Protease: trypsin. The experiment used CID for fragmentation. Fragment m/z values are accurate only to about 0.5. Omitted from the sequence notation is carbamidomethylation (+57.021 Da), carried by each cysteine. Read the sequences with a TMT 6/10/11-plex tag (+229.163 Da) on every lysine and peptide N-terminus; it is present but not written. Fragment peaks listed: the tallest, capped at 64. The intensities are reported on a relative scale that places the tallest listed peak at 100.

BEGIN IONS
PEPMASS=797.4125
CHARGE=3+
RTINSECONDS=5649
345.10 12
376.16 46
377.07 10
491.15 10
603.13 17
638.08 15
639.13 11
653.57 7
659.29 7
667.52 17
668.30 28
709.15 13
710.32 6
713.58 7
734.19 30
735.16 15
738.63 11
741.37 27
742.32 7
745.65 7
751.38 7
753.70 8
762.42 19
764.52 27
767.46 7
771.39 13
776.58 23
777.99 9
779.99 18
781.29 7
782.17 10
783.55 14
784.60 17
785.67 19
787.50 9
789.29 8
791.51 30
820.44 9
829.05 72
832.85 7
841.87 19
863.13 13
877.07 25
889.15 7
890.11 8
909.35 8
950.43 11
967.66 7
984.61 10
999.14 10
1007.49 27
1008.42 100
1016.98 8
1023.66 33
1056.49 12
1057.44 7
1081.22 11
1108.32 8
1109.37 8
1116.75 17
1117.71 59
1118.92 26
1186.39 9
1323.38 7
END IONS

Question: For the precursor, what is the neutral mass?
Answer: It comes to 2389.216 Da, via (m/z − 1.00728) × 3.

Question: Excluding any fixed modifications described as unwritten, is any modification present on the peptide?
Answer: None.

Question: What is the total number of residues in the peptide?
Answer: Number of residues: 16.

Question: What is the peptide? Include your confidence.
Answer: DLFEERGEEFLSAFDK [very high, 99%]

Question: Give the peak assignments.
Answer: 345.10 -> b1, 376.16 -> y1, 377.07 -> y1 iso1, 491.15 -> y2, 603.13 -> b8++, 638.08 -> y3, 668.30 -> b9++, 709.15 -> y4, 710.32 -> y4 iso1, 734.19 -> b4, 735.16 -> b4 iso1, 741.37 -> b10++, 764.52 -> y11++, 791.51 -> p-H2O+++, 829.05 -> y12++, 841.87 -> b12++, 863.13 -> b5, 877.07 -> b13++, 909.35 -> y6, 950.43 -> b14++, 1008.42 -> b15++, 1023.66 -> y15++, 1056.49 -> y7, 1057.44 -> y7 iso1

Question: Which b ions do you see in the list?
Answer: b1, b4, b5, b8, b9, b10, b12, b13, b14 and b15.

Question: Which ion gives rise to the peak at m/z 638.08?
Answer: The ion at m/z 638.08 is y3, corresponding to the last 3 residues (FDK), charge 1+.